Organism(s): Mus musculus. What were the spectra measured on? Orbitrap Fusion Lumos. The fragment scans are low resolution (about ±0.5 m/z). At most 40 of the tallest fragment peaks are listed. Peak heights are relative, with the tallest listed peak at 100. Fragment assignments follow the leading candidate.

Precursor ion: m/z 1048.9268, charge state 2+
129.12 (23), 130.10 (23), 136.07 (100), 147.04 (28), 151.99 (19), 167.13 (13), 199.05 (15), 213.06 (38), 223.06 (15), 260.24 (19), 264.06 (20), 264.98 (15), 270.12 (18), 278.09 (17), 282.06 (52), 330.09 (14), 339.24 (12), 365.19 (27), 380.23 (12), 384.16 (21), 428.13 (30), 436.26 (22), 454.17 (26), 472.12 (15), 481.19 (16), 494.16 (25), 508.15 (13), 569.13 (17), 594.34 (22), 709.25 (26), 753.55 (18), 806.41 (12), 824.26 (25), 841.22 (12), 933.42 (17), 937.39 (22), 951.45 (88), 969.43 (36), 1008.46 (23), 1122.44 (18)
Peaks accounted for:
  147.04 y1
  278.09 y2
  365.19 y3
  436.26 y4
  594.34 y6
  709.25 y7
  824.26 y8
  937.39 y9
  1008.46 y10
  1122.44 y11
  753.55 y15++
  264.98 b2
  129.12 y1-H2O
  167.13 b2-H3PO4
  282.06 b3-H3PO4
  494.16 b5-H3PO4
Call: S[Phospho]PDPDPTGQNALDDSAASMK
Est. probability: 0.99
Runners-up: none close
Modified residues: phosphorylation on S1
Formula: C81H130N23O38PS
Theoretical neutral mass: 2095.8405 Da
Backbone bonds with an ion: 12 of 19
Protein: Aftiphilin (Aftph, Q80WT5)
Order not shown by the fragments: S1-P2, D3-D5, P6-Q9, S15-A16